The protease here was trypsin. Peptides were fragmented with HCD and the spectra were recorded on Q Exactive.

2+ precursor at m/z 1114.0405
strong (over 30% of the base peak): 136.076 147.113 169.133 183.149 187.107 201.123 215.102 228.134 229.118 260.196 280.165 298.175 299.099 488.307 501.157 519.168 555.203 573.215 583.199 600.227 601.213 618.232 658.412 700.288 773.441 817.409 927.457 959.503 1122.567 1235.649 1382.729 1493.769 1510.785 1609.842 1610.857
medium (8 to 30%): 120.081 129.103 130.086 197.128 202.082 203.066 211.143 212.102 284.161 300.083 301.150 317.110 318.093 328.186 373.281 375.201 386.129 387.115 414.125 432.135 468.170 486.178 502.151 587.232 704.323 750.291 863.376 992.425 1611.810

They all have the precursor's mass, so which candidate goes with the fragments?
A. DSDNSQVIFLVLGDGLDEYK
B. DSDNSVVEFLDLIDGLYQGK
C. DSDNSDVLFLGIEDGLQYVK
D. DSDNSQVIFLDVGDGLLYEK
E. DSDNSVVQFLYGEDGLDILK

E; DSDNSVVQFLYGEDGLDILK.

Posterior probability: 99%
Fragment assignments:
  120.081 immonium F
  129.103 y1-H2O
  130.086 y1-NH3
  136.076 immonium Y
  147.113 y1
  187.107 int. SV
  201.123 int. LD-CO
  202.082 int. NS
  203.066 b2
  228.134 int. VQ
  229.118 int. LD
  260.196 y2
  299.099 int. SDN-H2O
  300.083 b3-H2O
  301.150 int. NSV
  317.110 int. SDN
  318.093 b3
  373.281 y3
  375.201 int. VQF
  414.125 b4-H2O
  432.135 b4
  488.307 y4
  501.157 b5-H2O
  519.168 b5
  600.227 b6-H2O
  601.213 b6-NH3
  618.232 b6
  658.412 y6
  773.441 y7
  959.503 y9
  992.425 b9
  1122.567 y10
  1235.649 y11
  1382.729 y12
  1510.785 y13
  1609.842 y14
  1610.857 y14 isotope